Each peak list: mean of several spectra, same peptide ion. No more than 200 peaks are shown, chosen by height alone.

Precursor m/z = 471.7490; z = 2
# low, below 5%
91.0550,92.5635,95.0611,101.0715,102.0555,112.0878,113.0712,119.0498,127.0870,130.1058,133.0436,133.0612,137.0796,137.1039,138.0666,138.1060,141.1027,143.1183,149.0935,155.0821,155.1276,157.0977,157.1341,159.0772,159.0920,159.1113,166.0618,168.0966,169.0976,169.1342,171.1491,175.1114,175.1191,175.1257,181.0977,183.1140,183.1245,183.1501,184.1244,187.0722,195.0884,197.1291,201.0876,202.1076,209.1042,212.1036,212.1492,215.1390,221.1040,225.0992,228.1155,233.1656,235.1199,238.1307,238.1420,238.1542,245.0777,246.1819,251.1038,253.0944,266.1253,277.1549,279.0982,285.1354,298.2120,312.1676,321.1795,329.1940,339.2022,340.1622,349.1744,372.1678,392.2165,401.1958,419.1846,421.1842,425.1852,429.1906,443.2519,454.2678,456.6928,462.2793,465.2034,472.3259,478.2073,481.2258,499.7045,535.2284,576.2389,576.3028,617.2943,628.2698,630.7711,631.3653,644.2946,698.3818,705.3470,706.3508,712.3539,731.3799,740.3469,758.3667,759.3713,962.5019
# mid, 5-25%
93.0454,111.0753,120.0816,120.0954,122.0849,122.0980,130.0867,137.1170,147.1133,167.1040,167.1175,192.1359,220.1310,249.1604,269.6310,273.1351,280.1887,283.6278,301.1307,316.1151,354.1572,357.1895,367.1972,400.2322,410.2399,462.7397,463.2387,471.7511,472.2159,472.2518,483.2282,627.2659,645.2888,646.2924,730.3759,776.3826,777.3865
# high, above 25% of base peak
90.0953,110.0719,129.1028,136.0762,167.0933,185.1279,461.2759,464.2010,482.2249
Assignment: R(+10)AEDYLR(+10) 0.99
Protein's organism: Escherichia coli | Order taken from the database: none
Assigned peaks:
102.0555,imm(E)
136.0762,imm(Y)
137.0796,imm(Y) isotope
167.1175,y1-H2O
185.1279,y1
238.1542,b2
298.2120,y2
316.1151,AED internal
339.2022,a3
367.1972,b3
461.2759,y3
462.2793,y3 isotope
462.7397,p-H2O 2+
463.2387,p-H2O 2+ isotope
471.7511,p 2+
472.2518,p 2+ isotope
482.2249,b4
483.2282,b4 isotope
576.3028,y4
617.2943,a5
645.2888,b5
646.2924,b5 isotope
705.3470,y5
706.3508,y5 isotope
730.3759,a6
731.3799,a6 isotope
758.3667,b6
759.3713,b6 isotope
776.3826,y6
777.3865,y6 isotope

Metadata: The sample is from Escherichia coli. Fragmentation | HCD.